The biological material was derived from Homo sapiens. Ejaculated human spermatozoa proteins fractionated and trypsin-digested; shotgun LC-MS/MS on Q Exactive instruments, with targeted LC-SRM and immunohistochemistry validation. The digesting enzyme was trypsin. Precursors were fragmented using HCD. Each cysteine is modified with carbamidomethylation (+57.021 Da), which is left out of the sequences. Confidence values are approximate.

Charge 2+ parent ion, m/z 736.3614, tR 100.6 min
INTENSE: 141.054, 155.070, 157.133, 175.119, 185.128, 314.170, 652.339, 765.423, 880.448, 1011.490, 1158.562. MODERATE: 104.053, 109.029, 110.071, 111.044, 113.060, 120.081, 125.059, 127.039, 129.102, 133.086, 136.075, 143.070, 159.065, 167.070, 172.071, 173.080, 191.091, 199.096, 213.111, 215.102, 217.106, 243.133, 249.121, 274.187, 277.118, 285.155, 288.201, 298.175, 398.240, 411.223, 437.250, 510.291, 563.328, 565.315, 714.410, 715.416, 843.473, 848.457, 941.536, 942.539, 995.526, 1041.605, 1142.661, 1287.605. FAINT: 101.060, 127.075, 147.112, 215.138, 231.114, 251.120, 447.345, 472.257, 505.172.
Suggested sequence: ALEFMDLSQYVR
ID confidence: 0.90
Molecular formula: C66H102N16O20S | Calculated mass: 1470.7177 Da | Precursor error: -6.4 ppm | Source protein: Androglobin (ADGB, Q8N7X0)
Fragment ions: 175.119 = y1, 274.187 = y2, 437.250 = y3, 652.339 = y5, 765.423 = y6, 880.448 = y7, 1011.490 = y8, 1158.562 = y9, 1287.605 = y10, 185.128 = b2, 314.170 = b3, 157.133 = a2, 215.138 = int. LE-CO, 243.133 = int. LE, 249.121 = int. EF-CO, 277.118 = int. EF, 104.053 = imm. M, 120.081 = imm. F, 136.075 = imm. Y